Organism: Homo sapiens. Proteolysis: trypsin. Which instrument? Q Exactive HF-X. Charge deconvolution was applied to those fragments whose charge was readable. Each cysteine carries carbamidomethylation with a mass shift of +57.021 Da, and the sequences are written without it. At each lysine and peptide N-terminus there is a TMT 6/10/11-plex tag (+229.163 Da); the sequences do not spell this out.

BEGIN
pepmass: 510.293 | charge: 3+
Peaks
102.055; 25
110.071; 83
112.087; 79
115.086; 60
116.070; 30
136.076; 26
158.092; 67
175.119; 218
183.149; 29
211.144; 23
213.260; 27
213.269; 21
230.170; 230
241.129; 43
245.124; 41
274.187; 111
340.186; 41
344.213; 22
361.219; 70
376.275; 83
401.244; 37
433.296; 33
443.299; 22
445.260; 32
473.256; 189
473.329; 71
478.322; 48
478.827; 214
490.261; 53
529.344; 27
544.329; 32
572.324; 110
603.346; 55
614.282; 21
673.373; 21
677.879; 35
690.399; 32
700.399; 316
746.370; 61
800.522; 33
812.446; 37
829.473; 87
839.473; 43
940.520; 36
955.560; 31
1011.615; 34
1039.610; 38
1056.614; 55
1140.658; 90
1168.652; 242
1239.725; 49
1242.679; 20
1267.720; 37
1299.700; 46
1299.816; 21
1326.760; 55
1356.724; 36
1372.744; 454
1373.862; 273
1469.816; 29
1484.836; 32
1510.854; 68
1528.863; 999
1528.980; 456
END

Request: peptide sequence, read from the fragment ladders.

Neutral precursor mass: 1527.857 Da, from m/z 510.293 at charge 3+.

Start at 19.018 (water plus a proton) and follow the y series from the C-terminus:
y1 175.119: +156.101 = R
y3 361.219: +186.100 = maybe S + V; order not shown
y4 490.261: +129.042 = E
y5 603.346: +113.085 = L/I
y6 700.399: +97.053 = P
y ion 1056.614: +356.215 = a gap of unknown composition
y ion 1242.679: +186.065 = maybe W, or A + D, or E + G; order not shown
The whole peptide (MH+) lies 286.19 above the last y ion, matching G with the terminal +229.16

b ladder from the N-terminus, baseline proton = 1.007:
b ion 344.213: +343.206 = maybe N, or G + G, after taking off the terminal +229.16
b ion 473.256: +129.043 = E
b ion 572.324: +99.068 = V
b ion 673.373: +101.049 = T
b ion 829.473: +156.100 = R
b ion 1039.610: +210.137 = maybe L/I + P; order not shown
b ion 1168.652: +129.042 = E
b ion 1267.720: +99.068 = V
From the last b ion to the whole peptide (MH+ - H2O): 243.13 = maybe R + S; order not shown

Between the cleavages of b 344.213 and y 1242.679, by the precursor mass: 57.02 = G
Between the cleavages of b 1267.720 and y 175.119, by the precursor mass: 87.03 = S

For the matched peptide, GGEVTRPLEVSR, the calculated mass is 1527.857 Da. The mass differences alone cannot distinguish L from I.

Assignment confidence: 99%
Marked peaks: E immonium = 102.06, R-NH3 immonium = 112.09, y1-NH3 = 158.09, y1 = 175.12, intact tag = 230.17, y2-NH3 = 245.12, internal-PLE = 340.19, b2 = 344.21, y3 = 361.22, a3 = 445.26, b3 = 473.26, y4 = 490.26, a4 = 544.33, b4 = 572.32, y5 = 603.35, b5 = 673.37, b11++ = 677.88, y6 = 700.40, b6-NH3 = 812.45, b6 = 829.47, y7-NH3 = 839.47, y8-NH3 = 940.52, a8 = 1011.62, b8 = 1039.61, y9 = 1056.61, a9 = 1140.66, b9 = 1168.65, a10 = 1239.73, y11 = 1242.68, b10 = 1267.72, p = 1528.86